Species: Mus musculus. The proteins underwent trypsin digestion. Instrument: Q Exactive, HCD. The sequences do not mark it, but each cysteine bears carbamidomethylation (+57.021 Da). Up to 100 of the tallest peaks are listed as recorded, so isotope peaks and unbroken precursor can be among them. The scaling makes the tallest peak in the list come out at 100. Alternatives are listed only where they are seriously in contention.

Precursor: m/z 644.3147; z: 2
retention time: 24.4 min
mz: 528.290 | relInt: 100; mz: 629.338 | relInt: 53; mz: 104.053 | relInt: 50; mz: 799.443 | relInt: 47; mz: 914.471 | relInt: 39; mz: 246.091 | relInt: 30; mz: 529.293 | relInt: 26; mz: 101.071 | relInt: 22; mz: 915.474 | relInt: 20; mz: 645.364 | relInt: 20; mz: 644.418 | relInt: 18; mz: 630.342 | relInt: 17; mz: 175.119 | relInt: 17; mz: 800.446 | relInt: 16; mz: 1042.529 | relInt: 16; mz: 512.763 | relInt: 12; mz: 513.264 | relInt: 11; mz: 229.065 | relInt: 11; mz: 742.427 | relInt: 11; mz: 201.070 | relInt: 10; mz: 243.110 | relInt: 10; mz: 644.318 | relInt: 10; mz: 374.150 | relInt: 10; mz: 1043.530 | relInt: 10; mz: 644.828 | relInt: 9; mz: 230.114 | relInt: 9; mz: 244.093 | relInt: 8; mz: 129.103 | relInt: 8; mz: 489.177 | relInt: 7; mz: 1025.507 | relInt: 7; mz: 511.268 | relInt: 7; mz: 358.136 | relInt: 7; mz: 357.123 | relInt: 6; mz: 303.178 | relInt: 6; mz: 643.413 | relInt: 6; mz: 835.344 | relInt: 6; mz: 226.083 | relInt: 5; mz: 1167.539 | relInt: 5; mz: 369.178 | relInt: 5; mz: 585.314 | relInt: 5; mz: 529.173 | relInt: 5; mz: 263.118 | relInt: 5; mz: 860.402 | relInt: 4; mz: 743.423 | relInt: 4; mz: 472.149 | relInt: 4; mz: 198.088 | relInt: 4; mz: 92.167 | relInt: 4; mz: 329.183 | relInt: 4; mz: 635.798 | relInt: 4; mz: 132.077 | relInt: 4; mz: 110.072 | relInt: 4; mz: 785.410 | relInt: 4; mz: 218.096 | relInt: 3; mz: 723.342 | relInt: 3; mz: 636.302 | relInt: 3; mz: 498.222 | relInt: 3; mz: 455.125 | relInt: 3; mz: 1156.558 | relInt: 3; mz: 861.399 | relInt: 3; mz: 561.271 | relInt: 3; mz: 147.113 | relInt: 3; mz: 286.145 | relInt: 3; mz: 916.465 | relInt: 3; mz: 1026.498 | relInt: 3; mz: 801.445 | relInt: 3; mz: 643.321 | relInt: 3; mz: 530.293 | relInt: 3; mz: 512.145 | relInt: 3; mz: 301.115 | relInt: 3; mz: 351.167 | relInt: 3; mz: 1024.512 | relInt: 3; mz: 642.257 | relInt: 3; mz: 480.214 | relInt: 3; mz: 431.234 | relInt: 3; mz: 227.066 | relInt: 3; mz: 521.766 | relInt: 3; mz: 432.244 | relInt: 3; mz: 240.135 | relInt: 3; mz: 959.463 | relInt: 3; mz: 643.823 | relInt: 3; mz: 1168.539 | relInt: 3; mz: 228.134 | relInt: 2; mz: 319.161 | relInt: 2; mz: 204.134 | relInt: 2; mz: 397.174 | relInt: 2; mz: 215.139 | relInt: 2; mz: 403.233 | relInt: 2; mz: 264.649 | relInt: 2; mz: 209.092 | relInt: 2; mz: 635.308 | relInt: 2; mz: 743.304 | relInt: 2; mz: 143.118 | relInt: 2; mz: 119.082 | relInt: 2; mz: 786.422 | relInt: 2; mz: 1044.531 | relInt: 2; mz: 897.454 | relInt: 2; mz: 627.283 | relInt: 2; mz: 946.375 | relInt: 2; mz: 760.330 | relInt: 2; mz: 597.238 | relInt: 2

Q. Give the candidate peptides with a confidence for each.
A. MNQDGLTPQQR
How sure: firm

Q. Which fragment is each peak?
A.
y(1)+ 175.119
y(2)+ 303.178
y(3)+ 431.234
y(4)+ 528.290
y(5)+ 629.338
y(6)+ 742.427
y(7)+ 799.443
y(8)+ 914.471
y(9)+ 1042.529
y(9)++ 521.766
b(2)+ 246.091
b(3)+ 374.150
b(4)+ 489.177
b(7)+ 760.330
y(4)-NH3+ 511.268
y(9)-H2O+ 1024.512
y(9)-NH3+ 1025.507
y(9)-H2O++ 512.763
b(2)-NH3+ 229.065
b(3)-NH3+ 357.123
b(4)-NH3+ 472.149
b(5)-NH3+ 529.173
b(6)-NH3+ 642.257
b(7)-NH3+ 743.304
a(2)+ 218.096
precursor-H2O++ 635.308
precursor-NH3++ 635.798
int LT 215.139
int NQ 243.110
int QD 244.093
int QDG 301.115
int NQD 358.136
immonium Q 101.071
immonium M 104.053
y(9)-H2O++ isotope 513.264
y(4)+ isotope 529.293
y(4)+ 2nd isotope 530.293
y(5)+ isotope 630.342
precursor-NH3++ isotope 636.302
y(7)+ isotope 800.446
y(7)+ 2nd isotope 801.445
y(8)+ isotope 915.474
y(9)+ isotope 1043.530
y(9)+ 2nd isotope 1044.531